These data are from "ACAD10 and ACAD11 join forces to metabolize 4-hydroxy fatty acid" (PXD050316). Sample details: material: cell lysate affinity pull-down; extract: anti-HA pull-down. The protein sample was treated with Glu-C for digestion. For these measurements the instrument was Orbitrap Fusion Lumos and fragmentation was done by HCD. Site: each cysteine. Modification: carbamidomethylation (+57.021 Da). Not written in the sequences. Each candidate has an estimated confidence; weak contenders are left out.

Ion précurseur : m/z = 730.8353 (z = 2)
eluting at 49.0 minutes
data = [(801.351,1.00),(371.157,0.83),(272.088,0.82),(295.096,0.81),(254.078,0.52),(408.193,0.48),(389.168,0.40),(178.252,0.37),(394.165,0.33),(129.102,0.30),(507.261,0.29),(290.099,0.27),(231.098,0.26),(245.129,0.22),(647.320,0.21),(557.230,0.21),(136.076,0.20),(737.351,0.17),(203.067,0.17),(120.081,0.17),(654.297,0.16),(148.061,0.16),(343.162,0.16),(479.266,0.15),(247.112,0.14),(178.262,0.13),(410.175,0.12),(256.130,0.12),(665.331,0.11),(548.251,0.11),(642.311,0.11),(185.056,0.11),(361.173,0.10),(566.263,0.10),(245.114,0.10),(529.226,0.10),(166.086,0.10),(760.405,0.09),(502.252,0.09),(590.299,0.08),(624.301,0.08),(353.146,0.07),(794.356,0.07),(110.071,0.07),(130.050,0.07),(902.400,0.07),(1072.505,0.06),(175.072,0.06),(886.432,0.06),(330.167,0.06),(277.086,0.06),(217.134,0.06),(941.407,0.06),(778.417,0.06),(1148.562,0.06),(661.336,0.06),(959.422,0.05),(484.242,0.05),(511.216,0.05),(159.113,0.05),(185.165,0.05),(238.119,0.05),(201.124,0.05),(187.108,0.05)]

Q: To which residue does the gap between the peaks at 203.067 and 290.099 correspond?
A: The match is serine (S): gap 87.032, residue mass 87.032.

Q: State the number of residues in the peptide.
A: A total of 13 residues.

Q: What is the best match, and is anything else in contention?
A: DSSVIGTPFYVM(ox)E [0.99]

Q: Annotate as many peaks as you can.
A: {"148.061": "y_1", "295.096": "y_2", "394.165": "y_3", "557.230": "y_4", "801.351": "y_6", "902.400": "y_7", "959.422": "y_8", "1072.505": "y_9", "203.067": "b_2", "290.099": "b_3", "389.168": "b_4", "502.252": "b_5", "130.050": "y_1-H2O", "231.098": "y_2-CH4SO", "277.086": "y_2-H2O", "330.167": "y_3-CH4SO", "737.351": "y_6-CH4SO", "941.407": "y_8-H2O", "185.056": "b_2-H2O", "272.088": "b_3-H2O", "371.157": "b_4-H2O", "484.242": "b_5-H2O", "642.311": "b_7-H2O", "886.432": "b_9-H2O", "1148.562": "b_11-H2O", "175.072": "a_2", "361.173": "a_4", "159.113": "internal-SV-CO", "187.108": "internal-SV", "217.134": "internal-PF-CO", "238.119": "internal-GTP-H2O", "245.129": "internal-PF", "247.112": "internal-VM(ox)", "256.130": "internal-GTP", "408.193": "internal-PFY", "410.175": "internal-YVM(ox)", "507.261": "internal-PFYV", "654.297": "internal-PFYVM(ox)", "120.081": "immonium F", "136.076": "immonium Y"}